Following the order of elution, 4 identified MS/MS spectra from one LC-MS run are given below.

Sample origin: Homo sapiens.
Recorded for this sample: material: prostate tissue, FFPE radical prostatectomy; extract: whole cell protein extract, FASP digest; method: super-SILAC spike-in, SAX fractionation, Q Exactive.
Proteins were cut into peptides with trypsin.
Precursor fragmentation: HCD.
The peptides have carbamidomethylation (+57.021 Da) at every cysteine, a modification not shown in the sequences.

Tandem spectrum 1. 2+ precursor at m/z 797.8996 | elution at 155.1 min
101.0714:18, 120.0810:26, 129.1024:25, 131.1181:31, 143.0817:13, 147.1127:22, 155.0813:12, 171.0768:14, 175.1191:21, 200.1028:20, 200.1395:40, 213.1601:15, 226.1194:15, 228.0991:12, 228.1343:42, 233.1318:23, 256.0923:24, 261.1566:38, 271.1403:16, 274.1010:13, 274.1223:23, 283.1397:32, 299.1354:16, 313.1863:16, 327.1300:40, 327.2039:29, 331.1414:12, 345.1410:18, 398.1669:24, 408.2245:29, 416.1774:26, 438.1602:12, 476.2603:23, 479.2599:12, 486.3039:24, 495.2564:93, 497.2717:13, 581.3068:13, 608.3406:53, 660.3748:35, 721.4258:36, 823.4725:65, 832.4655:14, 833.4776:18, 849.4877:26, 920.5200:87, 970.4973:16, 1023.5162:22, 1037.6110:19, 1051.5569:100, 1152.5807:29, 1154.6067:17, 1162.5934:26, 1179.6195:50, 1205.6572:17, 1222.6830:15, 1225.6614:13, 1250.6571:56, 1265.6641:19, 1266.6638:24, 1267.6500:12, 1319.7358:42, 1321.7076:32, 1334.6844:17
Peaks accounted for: imm(Q) (101.0714), imm(F) (120.0810), y1-H2O (129.1024), AA internal (143.0817), y1 (147.1127), AQ internal (200.1028), b3-H2O (256.0923), y2 (261.1566), AAQ internal (271.1403), b3 (274.1010), AQI internal (313.1863), b4-H2O (327.1300), AQM internal (331.1414), b4 (345.1410), b5-H2O (398.1669), y3 (408.2245), b5 (416.1774), y4 (495.2564), y10-H2O^2 (581.3068), y5 (608.3406), y6 (721.4258), y7 (849.4877), y8 (920.5200), y9 (1051.5569), y10-NH3 (1162.5934), y10 (1179.6195), y11 (1250.6571)
Proposed peptide: GN(deam)TAAQMAQILSFNK - secure, 99%
Explained intensity: 52%; Order not fixed by the main ion series: G1-T3

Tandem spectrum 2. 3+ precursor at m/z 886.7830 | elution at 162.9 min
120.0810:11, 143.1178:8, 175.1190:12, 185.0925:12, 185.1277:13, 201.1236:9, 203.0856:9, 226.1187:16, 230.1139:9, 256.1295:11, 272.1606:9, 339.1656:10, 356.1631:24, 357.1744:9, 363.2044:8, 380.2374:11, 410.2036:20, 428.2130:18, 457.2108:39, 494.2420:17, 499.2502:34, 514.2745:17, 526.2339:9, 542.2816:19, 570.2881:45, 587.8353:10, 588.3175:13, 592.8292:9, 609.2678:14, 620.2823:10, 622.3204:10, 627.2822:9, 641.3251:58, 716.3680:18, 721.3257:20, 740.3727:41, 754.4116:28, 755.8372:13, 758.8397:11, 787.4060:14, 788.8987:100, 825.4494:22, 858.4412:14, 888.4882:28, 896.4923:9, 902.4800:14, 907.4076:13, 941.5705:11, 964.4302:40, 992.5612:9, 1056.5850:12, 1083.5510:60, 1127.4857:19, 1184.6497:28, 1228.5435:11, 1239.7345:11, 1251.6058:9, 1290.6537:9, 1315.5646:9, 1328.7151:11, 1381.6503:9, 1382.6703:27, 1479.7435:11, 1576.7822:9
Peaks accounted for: y1 (175.1190), b2 (185.0925), AL internal (185.1277), AM internal (203.0856), PQ internal (226.1187), b3 (256.1295), b4-H2O (339.1656), b4 (357.1744), PPPA internal (363.2044), b5-H2O (410.2036), b5 (428.2130), PPPAM internal (494.2420), b6 (499.2502), y12^2 (542.2816), b7 (570.2881), y6 (588.3175), b8 (641.3251), y8 (716.3680), y16^2 (740.3727), b9 (754.4116), y9 (787.4060), y17^2 (788.8987), b10 (825.4494), y10 (858.4412), b11 (896.4923), y12 (1083.5510), y15 (1382.6703), y16 (1479.7435), y17 (1576.7822)
Proposed peptide: (ac)-AAATAAAALAAADPPPAMPQAAGAGGPTTR - secure, 99%
Explained intensity: 58%; Order not fixed by the main ion series: A1-A2, A12-D13, P16-M18, P19-Q20, G23-A24, G25-T29

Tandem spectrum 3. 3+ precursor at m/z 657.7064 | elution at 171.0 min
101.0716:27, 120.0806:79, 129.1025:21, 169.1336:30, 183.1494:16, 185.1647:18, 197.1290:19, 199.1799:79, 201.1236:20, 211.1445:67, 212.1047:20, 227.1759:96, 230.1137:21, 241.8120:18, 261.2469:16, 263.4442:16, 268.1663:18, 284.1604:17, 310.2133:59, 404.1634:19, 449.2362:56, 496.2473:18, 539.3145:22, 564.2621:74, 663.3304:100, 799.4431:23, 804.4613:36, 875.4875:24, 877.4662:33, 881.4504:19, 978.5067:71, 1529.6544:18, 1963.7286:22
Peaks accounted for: imm(Q) (101.0716), y1-H2O (129.1025), PL-CO internal (183.1494), a2 (199.1799), VT internal (201.1236), PL internal (211.1445), TQ-H2O internal (212.1047), b2 (227.1759), TQ internal (230.1137), PLV internal (310.2133), y4 (449.2362), y5 (564.2621), y6 (663.3304), y15-H2O^2 (799.4431), y8 (877.4662), y9 (978.5067)
Proposed peptide: LLEPLVTQVTTLVN(deam)TSNK - probable, 90%
Explained intensity: 66%; Order not fixed by the main ion series: E3-V9, T11-L12, T15-K18

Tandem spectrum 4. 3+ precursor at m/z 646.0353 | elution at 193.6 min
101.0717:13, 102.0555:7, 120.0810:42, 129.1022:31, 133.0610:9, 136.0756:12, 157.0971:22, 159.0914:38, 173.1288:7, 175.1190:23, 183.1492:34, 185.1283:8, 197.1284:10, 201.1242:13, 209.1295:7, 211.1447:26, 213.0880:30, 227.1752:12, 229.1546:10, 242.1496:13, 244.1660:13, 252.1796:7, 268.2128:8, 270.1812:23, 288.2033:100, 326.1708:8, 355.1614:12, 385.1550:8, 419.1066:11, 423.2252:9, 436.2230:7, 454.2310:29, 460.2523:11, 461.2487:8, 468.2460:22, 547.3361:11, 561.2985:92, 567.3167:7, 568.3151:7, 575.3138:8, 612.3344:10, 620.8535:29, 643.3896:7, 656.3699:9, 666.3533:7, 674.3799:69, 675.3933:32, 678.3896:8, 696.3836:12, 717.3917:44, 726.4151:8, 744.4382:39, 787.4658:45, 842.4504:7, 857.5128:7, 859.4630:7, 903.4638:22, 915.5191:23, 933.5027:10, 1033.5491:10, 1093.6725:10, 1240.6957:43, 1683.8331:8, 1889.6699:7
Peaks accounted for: imm(Q) (101.0717), imm(E) (102.0555), a2 (129.1022), b2 (157.0971), LS-CO internal (173.1288), y1 (175.1190), PL-CO internal (183.1492), LS internal (201.1242), PL internal (211.1447), PD internal (213.0880), LL internal (227.1752), LQ internal (242.1496), b3 (270.1812), y2 (288.2033), LPD internal (326.1708), PLPD internal (423.2252), PDLQ internal (454.2310), y4 (460.2523), b5-H2O (468.2460), y5 (561.2985), PDLQL internal (567.3167), y11-NH3^2 (612.3344), y11^2 (620.8535), y6-H2O (656.3699), y6 (674.3799), b7-H2O (678.3896), b7 (696.3836), y7 (787.4658), y8 (915.5191), y11 (1240.6957)
Proposed peptide: GVLSEPLPDLQLLTGDIR - probable, 90%
Explained intensity: 63%; Order not fixed by the main ion series: G1-V2, S4-L7, P8-L10, G15-D16